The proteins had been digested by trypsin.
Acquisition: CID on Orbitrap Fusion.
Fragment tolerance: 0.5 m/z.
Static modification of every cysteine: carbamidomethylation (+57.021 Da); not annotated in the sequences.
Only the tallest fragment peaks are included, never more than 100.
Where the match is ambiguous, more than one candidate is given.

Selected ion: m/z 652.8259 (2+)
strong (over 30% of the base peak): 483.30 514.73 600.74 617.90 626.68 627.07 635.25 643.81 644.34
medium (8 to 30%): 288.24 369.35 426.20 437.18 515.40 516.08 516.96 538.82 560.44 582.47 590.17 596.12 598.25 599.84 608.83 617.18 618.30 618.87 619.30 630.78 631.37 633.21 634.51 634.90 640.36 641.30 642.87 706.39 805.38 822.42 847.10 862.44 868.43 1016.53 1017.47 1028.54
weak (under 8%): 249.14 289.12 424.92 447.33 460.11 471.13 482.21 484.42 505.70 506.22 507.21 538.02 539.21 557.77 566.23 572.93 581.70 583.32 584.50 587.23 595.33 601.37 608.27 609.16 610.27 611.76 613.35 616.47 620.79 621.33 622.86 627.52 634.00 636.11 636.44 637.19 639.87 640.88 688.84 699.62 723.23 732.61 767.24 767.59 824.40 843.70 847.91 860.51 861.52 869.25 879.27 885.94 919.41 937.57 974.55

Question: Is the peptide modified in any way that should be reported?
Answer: None to report.

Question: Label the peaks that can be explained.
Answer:
483.30 → y5
514.73 → y10++
643.81 → precursor-H2O++
635.25 → b5-NH3
1028.54 → y10
582.47 → y6
426.20 → y4
1016.53 → b10-NH3
868.43 → y9
822.42 → b7
369.35 → y3
437.18 → b3
706.39 → b6-NH3
805.38 → b7-NH3
862.44 → b8-NH3
1017.47 → b10-NH3 iso1
723.23 → b6
484.42 → y5 iso1
767.59 → y8
249.14 → a2
583.32 → y6 iso1
919.41 → b9-NH3
636.11 → b5-NH3 iso1
869.25 → y9 iso1

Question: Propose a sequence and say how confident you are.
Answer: {"LYCTNAVGGPPR": "almost certain"}

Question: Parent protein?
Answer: Calmodulin calcium-dependent NAD kinase (NADKC, Q0WUY1), residues 442 to 453; it is shared, with other genes numbering 4.